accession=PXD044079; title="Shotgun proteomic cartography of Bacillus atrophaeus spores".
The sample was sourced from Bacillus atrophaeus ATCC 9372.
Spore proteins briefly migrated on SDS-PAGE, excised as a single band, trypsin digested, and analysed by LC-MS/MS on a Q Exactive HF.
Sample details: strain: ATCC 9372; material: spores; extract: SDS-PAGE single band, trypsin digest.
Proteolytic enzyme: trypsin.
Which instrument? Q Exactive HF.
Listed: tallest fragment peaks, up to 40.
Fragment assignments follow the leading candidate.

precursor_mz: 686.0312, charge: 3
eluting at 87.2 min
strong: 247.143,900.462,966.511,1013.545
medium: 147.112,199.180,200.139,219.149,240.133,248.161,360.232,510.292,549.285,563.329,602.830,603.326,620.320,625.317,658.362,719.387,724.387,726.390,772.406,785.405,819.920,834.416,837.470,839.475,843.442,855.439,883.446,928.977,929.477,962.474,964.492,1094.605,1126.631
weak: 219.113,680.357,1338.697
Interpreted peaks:
y1+ +K	147.112
y2+ +T	248.161
y4+ +YV	510.292
y5+ +D	625.317
y6+ +V	724.387
y7+ +I	837.470
y8+ +E	966.511
y9+ +K	1094.605
y14++	819.920
y16++ +FA	928.977
y17++ +A	964.492
b2+ +KA	200.139
b5+ +FAM	549.285
b6+ +A	620.320
b7+ +V	719.387
b8+ +D	834.416
b9+ +Q	962.474
b15++	855.439
y10-H2O++	602.830
y10-NH3++	603.326
p-NH3+++	680.357
int. AF	219.113
y16++ 13C	929.477
First choice: KAFAMAVDQKEIVDYVTK (99%)
Error: +0.3 ppm; Intensity explained: 49%; Bonds covered: 16 of 17; Observed mass: 2055.072 Da; Order not fixed by the main ion series: F3-A4
Looks chimeric with: VFLIGANGQIGQR, charge 2, m/z 686.89; its peaks: b2+ 247.143, y6+ 658.362, y7+ 772.406, y8+ 843.442, y9+ 900.462, y10+ 1013.545, y11+ 1126.631